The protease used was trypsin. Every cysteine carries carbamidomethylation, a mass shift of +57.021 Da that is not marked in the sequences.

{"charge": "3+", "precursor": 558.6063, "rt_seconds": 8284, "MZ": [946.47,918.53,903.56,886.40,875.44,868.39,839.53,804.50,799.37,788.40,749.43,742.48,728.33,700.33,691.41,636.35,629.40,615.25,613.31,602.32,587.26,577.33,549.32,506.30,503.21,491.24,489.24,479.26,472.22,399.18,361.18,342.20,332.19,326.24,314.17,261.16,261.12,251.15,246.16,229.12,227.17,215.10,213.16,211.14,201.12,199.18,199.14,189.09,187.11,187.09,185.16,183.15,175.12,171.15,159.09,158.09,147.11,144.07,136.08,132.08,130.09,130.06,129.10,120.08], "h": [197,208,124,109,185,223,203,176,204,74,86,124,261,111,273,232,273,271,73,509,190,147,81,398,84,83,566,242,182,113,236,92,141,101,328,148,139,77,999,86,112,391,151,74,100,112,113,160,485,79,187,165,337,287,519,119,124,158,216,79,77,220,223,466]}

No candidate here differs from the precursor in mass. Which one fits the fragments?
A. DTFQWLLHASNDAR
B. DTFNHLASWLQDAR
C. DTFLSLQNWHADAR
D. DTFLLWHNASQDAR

Best fit: B
The b and y ions that match come to 3 for A, 12 for B, 3 for C and 4 for D.

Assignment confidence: 0.99
Peak identities:
175.12 → y1+
246.16 → y2+
361.18 → y3+
489.24 → y4+
602.32 → y5+
788.40 → y6+
875.44 → y7+
946.47 → y8+
615.25 → b5+
728.33 → b6+
799.37 → b7+
886.40 → b8+
158.09 → y1-NH3+
472.22 → y4-NH3+
868.39 → b8-H2O+
189.09 → a2+
587.26 → a5+
251.15 → int(HL)
399.18 → int(FNH)
120.08 → imm. F
159.09 → imm. W